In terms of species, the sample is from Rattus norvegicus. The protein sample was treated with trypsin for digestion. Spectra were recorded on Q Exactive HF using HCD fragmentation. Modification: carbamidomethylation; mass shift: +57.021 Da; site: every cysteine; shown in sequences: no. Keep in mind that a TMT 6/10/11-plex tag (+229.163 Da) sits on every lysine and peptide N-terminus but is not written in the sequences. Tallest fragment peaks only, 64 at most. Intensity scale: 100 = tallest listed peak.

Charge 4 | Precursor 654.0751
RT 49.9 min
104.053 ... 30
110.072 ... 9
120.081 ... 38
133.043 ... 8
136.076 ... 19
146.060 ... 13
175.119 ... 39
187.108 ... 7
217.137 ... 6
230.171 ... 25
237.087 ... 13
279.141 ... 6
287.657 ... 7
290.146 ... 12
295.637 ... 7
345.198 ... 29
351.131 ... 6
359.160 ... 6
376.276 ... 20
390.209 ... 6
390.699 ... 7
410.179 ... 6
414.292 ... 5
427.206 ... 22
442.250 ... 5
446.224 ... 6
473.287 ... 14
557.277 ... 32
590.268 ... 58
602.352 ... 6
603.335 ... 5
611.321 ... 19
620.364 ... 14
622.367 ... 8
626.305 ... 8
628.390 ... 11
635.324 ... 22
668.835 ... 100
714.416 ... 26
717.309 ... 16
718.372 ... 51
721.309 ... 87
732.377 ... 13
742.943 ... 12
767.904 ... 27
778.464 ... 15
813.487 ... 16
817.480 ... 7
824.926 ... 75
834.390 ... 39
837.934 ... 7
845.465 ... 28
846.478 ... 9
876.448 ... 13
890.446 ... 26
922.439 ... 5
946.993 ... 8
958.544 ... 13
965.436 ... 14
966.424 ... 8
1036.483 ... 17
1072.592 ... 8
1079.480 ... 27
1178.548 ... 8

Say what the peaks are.
175.119 [y1 +R]; 290.146 [y2 +D]; 427.206 [y3 +H]; 590.268 [y4 +Y]; 295.637 [y4^2]; 721.309 [y5 +M]; 834.390 [y6 +L]; 965.436 [y7 +M]; 1079.480 [y8 +N]; 1178.548 [y9 +V]; 345.198 [b1 +D]; 442.250 [b2 +P]; 557.277 [b3 +D]; 717.309 [b4 +C]; 611.321 [b6^2 +FK]; 668.835 [b7^2 +D]; 718.372 [b8^2 +V]; 767.904 [b9^2 +V]; 824.926 [b10^2 +N]; 890.446 [b11^2 +M]; 946.993 [b12^2 +L]; 410.179 [y3-17]; 620.364 [int(FKD)]; 104.053 [M immonium]; 110.072 [H immonium]; 120.081 [F immonium]; 133.043 [C(cam) immonium]; 136.076 [Y immonium]; 230.171 [intact tag]

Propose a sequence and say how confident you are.
  DPDCFKDVVNMLMYHDR (prob. 99%)

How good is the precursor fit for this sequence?
The calculated value is m/z 654.0721, and the resulting error is +4.6 ppm.

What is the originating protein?
Glycogen phosphorylase, brain form (Pygb, P53534), residues 755 to 771.